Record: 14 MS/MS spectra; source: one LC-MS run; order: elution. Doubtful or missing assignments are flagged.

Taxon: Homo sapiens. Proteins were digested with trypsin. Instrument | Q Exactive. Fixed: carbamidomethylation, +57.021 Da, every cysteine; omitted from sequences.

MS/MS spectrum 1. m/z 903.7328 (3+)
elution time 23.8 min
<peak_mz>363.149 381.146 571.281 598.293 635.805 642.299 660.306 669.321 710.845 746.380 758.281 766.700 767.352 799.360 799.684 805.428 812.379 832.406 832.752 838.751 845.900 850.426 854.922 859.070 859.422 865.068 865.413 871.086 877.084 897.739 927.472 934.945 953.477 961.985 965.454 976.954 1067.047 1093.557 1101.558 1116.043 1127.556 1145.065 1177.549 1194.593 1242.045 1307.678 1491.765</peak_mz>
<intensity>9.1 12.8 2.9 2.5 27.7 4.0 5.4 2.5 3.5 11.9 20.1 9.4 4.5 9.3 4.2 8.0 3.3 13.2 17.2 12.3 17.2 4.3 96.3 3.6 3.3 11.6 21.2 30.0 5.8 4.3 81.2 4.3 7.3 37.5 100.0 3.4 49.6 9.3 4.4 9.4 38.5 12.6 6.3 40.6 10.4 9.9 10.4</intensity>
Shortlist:
1) HSSS(+79.97)PLS(+79.97)PGGPTHLTKPTTTSSSER (65%)
2) HS(+79.97)SSPLS(+79.97)PGGPTHLTKPTTTSSSER (15%)
3) HSS(+79.97)SPLS(+79.97)PGGPTHLTKPTTTSSSER (5%)
Species: Homo sapiens | Neutral mass: 2708.177 Da
Identified fragments (best match):
363.149 TSSS internal
381.146 b4-H3PO4
758.281 b7-H3PO4
767.352 y7
850.426 y16(2+)
871.086 parent-H3PO4(3+)
897.739 parent-H2O(3+)
927.472 y18(2+)
961.985 y19-H3PO4(2+)
965.454 y9
1067.047 y21-H3PO4(2+)
1093.557 y10
1116.043 y21(2+)
1194.593 y11
1307.678 y12

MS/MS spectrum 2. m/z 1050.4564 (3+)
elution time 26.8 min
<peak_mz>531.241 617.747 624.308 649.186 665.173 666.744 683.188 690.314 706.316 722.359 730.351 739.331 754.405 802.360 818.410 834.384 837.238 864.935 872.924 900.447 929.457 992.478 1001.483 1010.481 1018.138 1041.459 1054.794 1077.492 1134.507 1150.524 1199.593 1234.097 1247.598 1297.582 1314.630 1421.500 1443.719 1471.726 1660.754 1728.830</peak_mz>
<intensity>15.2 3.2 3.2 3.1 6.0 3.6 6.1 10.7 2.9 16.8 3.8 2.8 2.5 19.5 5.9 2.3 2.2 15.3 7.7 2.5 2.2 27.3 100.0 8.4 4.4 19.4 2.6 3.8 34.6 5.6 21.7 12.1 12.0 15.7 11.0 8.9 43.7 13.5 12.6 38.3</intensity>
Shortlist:
1) SHM(+15.99)S(+79.97)GSPGPGGSNTAPSTPVIGGSDKPGMEEK (35%)
2) SHM(+15.99)SGS(+79.97)PGPGGSNTAPSTPVIGGSDKPGMEEK (35%)
3) S(+79.97)HM(+15.99)SGSPGPGGSNTAPSTPVIGGSDKPGMEEK (15%)
Species: Homo sapiens | Neutral mass: 3148.347 Da
Identified fragments (best match):
624.308 y12(2+)
665.173 b6-H2O
666.744 b14-H2O(2+)
683.188 b6
690.314 y6
722.359 y14(2+)
818.410 y7
864.935 y17(2+)
900.447 y18(2+)
1077.492 y10
1134.507 y11
1234.097 y26(2+)
1247.598 y12
1443.719 y14

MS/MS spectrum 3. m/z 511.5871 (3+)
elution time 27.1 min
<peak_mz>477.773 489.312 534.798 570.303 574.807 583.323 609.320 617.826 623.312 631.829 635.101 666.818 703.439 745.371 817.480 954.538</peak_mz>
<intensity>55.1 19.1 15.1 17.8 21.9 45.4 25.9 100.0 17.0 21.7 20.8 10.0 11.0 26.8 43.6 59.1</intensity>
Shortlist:
1) SLS(+79.97)PNHNTLQTLK (98%)
PTMs: phosphorylation on S3 | Elemental formula: C62H106N19O24P | Error: -0.1 ppm | Species: Homo sapiens | Neutral mass: 1531.739 Da
Identified fragments:
477.773 y8(2+)
489.312 y4
534.798 y9(2+)
574.807 y10-NH3(2+)
583.323 y10(2+)
617.826 y11-H3PO4(2+)
666.818 y11(2+)
703.439 y6
817.480 y7
954.538 y8

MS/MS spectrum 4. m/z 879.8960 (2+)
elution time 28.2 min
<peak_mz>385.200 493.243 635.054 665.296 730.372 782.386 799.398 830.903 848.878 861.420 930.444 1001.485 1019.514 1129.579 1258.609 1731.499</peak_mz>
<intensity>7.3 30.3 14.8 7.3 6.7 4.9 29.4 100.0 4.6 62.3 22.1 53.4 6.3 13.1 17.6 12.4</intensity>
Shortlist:
1) AMTVEKAS(+79.97)PVGDGNFR (90%)
PTMs: phosphorylation on S8 | Elemental formula: C71H116N21O27PS | Error: -1.9 ppm | Species: Homo sapiens | Neutral mass: 1757.777 Da
Identified fragments:
493.243 y4
665.296 y6
830.903 parent-H3PO4(2+)
861.420 y8
930.444 y9-H3PO4
1001.485 y10-H3PO4
1129.579 y11-H3PO4
1258.609 y12-H3PO4

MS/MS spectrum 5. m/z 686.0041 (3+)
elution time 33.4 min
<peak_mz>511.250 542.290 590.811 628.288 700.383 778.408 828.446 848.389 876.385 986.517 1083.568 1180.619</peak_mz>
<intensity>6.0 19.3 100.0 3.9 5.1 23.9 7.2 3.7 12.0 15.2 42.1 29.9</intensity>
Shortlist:
1) TPKDS(+79.97)PGIPPSAGAHQLFR (50%)
2) T(+79.97)PKDSPGIPPSAGAHQLFR (40%)
Species: Homo sapiens | Neutral mass: 2054.990 Da
Identified fragments (best match):
511.250 b5-H3PO4
542.290 y10(2+)
590.811 y11(2+)
700.383 y5
778.408 b8-H3PO4
828.446 y7
848.389 a8
876.385 b8
986.517 y9
1083.568 y10
1180.619 y11

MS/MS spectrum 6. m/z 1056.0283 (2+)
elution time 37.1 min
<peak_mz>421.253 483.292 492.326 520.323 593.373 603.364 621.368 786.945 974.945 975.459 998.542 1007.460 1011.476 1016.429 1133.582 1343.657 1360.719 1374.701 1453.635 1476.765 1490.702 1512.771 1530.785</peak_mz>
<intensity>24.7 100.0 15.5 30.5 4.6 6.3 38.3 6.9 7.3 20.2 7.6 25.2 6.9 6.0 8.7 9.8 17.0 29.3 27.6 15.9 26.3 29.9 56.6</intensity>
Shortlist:
1) LGLHVTPSNVDQVST(+79.97)PPAAK (85%)
2) none of these (15%)
PTMs: phosphorylation on T15 | Elemental formula: C89H148N25O32P | Error: -1.9 ppm | Species: Homo sapiens | Neutral mass: 2110.042 Da
Identified fragments:
421.253 b4
483.292 y5
492.326 a5
520.323 b5
593.373 a6
603.364 b6-H2O
621.368 b6
1133.582 b11
1360.719 b13
1490.702 y14
1530.785 b15-H3PO4

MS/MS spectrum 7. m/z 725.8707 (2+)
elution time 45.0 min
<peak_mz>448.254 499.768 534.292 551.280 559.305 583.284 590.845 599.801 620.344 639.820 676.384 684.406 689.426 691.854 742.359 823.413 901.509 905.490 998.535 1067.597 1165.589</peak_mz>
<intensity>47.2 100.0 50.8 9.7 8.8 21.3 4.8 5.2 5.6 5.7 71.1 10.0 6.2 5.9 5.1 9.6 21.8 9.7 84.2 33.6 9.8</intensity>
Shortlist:
1) ATLPS(+79.97)PDKLPGFK (90%)
PTMs: phosphorylation on S5 | Elemental formula: C64H104N15O21P | Error: -0.0 ppm | Species: Homo sapiens | Neutral mass: 1449.727 Da
Identified fragments:
448.254 y4
534.292 y10-H3PO4(2+)
583.284 y10(2+)
590.845 y11-H3PO4(2+)
639.820 y11(2+)
689.426 y6
901.509 y8
905.490 b9-H3PO4
1067.597 y10-H3PO4

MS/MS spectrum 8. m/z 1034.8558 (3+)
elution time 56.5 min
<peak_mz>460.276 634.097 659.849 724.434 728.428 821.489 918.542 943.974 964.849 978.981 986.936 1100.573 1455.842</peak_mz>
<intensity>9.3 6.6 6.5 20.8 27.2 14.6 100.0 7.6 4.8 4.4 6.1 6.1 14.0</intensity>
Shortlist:
1) NSPGLGSLVS(+79.97)PHGPHMPPAASIPPPPGLGGVK (25%)
2) NS(+79.97)PGLGSLVSPHGPHMPPAASIPPPPGLGGVK (20%)
3) NSPGLGSLVSPHGPHMPPAAS(+79.97)IPPPPGLGGVK (10%)
4) NSPGLGS(+79.97)LVSPHGPHMPPAASIPPPPGLGGVK (5%)
5) none of these (40%)
Neutral mass: 3101.546 Da
Identified fragments (best match):
724.434 y8
821.489 y9
918.542 y10
943.974 b20-H3PO4(2+)

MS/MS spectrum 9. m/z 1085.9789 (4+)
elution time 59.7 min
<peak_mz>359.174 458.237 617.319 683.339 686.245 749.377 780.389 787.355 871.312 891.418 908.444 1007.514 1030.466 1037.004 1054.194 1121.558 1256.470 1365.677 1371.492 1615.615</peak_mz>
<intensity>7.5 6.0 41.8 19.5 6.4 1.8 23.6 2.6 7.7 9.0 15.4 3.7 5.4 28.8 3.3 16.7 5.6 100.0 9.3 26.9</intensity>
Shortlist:
1) VRSS(+79.97)DMDQQEDM(+15.99)ISGVENSNVSENDIPFNVQYPGQTSK (25%)
2) VRS(+79.97)SDMDQQEDM(+15.99)ISGVENSNVSENDIPFNVQYPGQTSK (25%)
3) none of these (50%)
Neutral mass: 4339.886 Da
Identified fragments (best match):
359.174 PFN internal
458.237 PFNV internal
617.319 y6
683.339 y12(2+)
686.245 b11(2+)
780.389 y7
871.312 b7
891.418 y8-NH3
908.444 y8
1007.514 y9
1121.558 y10
1256.470 b10
1365.677 y12
1371.492 b11

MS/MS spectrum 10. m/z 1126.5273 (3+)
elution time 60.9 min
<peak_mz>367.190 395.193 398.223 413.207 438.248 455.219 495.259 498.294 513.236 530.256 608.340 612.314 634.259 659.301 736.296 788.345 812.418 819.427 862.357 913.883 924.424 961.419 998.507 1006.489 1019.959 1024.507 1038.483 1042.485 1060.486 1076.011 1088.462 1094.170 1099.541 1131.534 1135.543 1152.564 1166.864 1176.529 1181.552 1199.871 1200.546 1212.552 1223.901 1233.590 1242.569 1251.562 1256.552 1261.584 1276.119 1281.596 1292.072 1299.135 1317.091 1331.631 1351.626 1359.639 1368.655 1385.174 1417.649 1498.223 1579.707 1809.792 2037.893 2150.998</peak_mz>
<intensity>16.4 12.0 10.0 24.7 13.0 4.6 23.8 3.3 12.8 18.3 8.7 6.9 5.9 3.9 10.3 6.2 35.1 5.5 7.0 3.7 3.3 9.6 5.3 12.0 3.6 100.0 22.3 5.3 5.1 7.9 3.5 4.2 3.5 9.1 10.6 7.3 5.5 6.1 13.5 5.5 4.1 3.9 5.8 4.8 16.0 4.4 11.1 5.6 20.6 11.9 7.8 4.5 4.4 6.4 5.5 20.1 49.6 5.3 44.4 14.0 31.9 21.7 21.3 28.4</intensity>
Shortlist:
1) IETSIGQSTVIIDLTEDS(+79.97)NEQPDSLVDHNK (80%)
2) IETSIGQSTVIIDLT(+79.97)EDSNEQPDSLVDHNK (5%)
Species: Homo sapiens | Neutral mass: 3376.560 Da
Identified fragments (best match):
413.207 b4-H2O
455.219 y8-H2O(2+)
513.236 y4
612.314 y5
812.418 y7
998.507 b10-H2O
1006.489 y9-H2O
1024.507 y9
1076.011 y19-H3PO4(2+)
1135.543 y10-NH3
1152.564 y10
1276.119 y23-H3PO4(2+)
1281.596 y11
1368.655 y25-H3PO4(2+)
1417.649 y25(2+)
1579.707 y14-H3PO4
1809.792 y16-H3PO4
2037.893 y18-H3PO4
2150.998 y19-H3PO4

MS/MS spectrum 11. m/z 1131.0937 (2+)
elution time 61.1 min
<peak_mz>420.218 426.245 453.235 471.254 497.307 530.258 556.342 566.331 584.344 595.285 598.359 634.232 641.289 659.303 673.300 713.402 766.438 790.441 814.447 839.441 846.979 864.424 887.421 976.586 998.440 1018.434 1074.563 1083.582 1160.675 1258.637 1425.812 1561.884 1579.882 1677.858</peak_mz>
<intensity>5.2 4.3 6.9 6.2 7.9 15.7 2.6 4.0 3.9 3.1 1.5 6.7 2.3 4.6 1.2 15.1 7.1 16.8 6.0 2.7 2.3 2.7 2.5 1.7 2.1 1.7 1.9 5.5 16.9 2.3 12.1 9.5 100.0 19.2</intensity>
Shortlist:
1) AGGTALLPGPPAPSPLPATPLS(+79.97)AK (85%)
2) none of these (15%)
PTMs: phosphorylation on S22 | Elemental formula: C100H166N25O32P | Error: -6.2 ppm | Species: Homo sapiens | Neutral mass: 2260.173 Da
Identified fragments:
471.254 b6
497.307 y5-H3PO4
556.342 a7
566.331 b7-H2O
584.344 b7
595.285 y5
598.359 y6-H3PO4
713.402 y15-H3PO4(2+)
766.438 y8-H3PO4
790.441 y17-H3PO4(2+)
839.441 y17(2+)
846.979 y18-H3PO4(2+)
864.424 y8
976.586 y10-H3PO4
1074.563 y10
1160.675 y12-H3PO4
1258.637 y12
1425.812 y15-H3PO4
1579.882 y17-H3PO4
1677.858 y17

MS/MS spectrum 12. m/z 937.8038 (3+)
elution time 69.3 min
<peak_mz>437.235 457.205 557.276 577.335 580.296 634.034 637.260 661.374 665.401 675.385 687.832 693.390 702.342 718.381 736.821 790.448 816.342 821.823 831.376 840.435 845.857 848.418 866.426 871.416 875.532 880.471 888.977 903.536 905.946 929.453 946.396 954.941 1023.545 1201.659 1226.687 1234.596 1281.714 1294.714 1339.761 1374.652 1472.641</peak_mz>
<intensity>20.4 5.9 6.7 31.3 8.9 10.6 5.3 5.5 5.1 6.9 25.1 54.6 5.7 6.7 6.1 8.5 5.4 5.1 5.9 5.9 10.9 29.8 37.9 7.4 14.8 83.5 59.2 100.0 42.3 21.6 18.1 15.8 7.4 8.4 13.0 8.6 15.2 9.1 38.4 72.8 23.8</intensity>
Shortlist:
1) HLLTDLPLPPELPGGDLSPPDS(+79.97)PEPK (50%)
2) HLLTDLPLPPELPGGDLS(+79.97)PPDSPEPK (40%)
Species: Homo sapiens | Neutral mass: 2810.390 Da
Identified fragments (best match):
637.260 y5
661.374 b12-H2O(2+)
665.401 a6
675.385 b6-H2O
687.832 y14-H3PO4(2+)
693.390 b6
736.821 y14(2+)
790.448 b7
848.418 y8-H3PO4
875.532 a8
903.536 b8
905.946 y18-H3PO4(2+)
946.396 y8
954.941 y18(2+)
1226.687 b11
1339.761 b12
1374.652 y14-H3PO4
1472.641 y14

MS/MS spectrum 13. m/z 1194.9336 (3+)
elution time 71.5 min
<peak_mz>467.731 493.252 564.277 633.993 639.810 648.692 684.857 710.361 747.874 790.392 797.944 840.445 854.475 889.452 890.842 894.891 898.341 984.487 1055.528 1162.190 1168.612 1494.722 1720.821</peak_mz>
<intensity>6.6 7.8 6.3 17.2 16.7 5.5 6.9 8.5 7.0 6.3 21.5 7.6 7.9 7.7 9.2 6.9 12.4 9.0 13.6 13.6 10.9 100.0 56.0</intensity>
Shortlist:
1) KMHLAEPGPQS(+79.97)LPLLLGPEPNDLASGLYASVCK (90%)
PTMs: phosphorylation on S11 | Elemental formula: C156H253N40O50PS2 | Error: +3.5 ppm | Species: Homo sapiens | Neutral mass: 3581.779 Da
Identified fragments:
493.252 y4
564.277 y5
684.857 b13-H3PO4(2+)
710.361 b6
747.874 y14(2+)
790.392 b14(2+)
797.944 b15-H3PO4(2+)
854.475 b16-H3PO4(2+)
984.487 y9
1055.528 y10
1168.612 y11
1494.722 y14
1720.821 y16

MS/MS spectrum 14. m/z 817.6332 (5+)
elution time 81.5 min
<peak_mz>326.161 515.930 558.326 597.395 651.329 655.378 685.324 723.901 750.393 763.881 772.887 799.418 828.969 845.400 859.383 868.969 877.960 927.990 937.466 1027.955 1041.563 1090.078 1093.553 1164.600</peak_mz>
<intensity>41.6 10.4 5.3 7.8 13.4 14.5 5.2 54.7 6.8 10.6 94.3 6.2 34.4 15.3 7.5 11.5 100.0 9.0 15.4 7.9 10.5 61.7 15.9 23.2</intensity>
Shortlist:
1) LASVLLYSDYGIGEVPVEPLDVPLPSTIRPAS(+79.97)PVAGSPK (50%)
2) none of these (50%)
Neutral mass: 4083.130 Da
Identified fragments:
558.326 y6
597.395 b6
651.329 PVEPLD internal
655.378 y7
723.901 y15-H3PO4(2+)
763.881 y15-H2O(2+)
772.887 y15(2+)
828.969 y17-H3PO4(2+)
868.969 y17-H2O(2+)
877.960 y17(2+)
1041.563 y20(2+)
1090.078 y21(2+)
1164.600 b11-H2O